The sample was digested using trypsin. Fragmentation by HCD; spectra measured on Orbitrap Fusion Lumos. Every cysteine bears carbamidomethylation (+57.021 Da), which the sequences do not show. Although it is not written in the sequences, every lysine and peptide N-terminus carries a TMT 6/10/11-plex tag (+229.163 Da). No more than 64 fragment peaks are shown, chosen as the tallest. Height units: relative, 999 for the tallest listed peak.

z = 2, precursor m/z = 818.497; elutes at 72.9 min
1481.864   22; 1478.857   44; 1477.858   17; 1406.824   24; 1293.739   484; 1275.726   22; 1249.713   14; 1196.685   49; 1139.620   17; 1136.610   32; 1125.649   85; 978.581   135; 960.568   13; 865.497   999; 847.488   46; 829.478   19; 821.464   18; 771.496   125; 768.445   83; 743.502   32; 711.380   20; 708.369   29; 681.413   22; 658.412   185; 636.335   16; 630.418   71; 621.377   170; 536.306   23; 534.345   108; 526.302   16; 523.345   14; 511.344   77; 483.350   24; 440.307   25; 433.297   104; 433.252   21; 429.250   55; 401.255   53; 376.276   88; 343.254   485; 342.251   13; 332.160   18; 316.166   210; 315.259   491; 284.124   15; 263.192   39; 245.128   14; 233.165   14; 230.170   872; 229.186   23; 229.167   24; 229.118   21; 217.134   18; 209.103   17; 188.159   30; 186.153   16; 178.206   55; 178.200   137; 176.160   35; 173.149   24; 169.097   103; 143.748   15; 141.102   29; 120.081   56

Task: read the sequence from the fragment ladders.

Precursor neutral mass is 1634.979 Da (m/z 818.497, charge state 2+).

y-ion ladder, read starting at the C-terminus, from H2O plus a proton (19.018):
y1 376.276: +357.258 = K(+229.16)
y2 433.297: +57.021 = G
y3 534.345: +101.048 = T
y4 621.377: +87.032 = S
y5 768.445: +147.068 = F
y6 865.497: +97.052 = P
y7 978.581: +113.084 = L/I
y8 1125.649: +147.068 = F
y9 1196.685: +71.036 = A
y10 1293.739: +97.054 = P
Beyond the last y ion, up to the whole peptide (MH+): 342.25 = L/I with the terminal +229.16

Take a proton (1.007) as the start and read the b series from the N-terminus:
b1 343.254: +342.247 = L/I with the terminal +229.16
b2 440.307: +97.053 = P
b3 511.344: +71.037 = A
b4 658.412: +147.068 = F
b5 771.496: +113.084 = L/I

So the match is IPAFLPFSTGK, and its mass works out to 1634.980 Da. Telling L from I takes more than these masses.

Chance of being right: 99%
Annotated peaks: 120.081 (imm F), 141.102 (internal-PA-CO), 169.097 (internal-PA), 217.134 (internal-PF-CO), 230.170 (intact tag), 245.128 (internal-PF), 315.259 (a1), 316.166 (internal-PAF), 332.160 (internal-PFS), 343.254 (b1), 376.276 (y1), 429.250 (internal-PAFL), 433.252 (y6^2), 433.297 (y2), 440.307 (b2), 483.350 (a3), 511.344 (b3), 526.302 (internal-PAFLP), 534.345 (y3), 621.377 (y4), 630.418 (a4), 658.412 (b4), 743.502 (a5), 768.445 (y5), 771.496 (b5), 847.488 (y6-H2O), 865.497 (y6), 960.568 (y7-H2O), 978.581 (y7), 1125.649 (y8), 1196.685 (y9), 1275.726 (y10-H2O), 1293.739 (y10)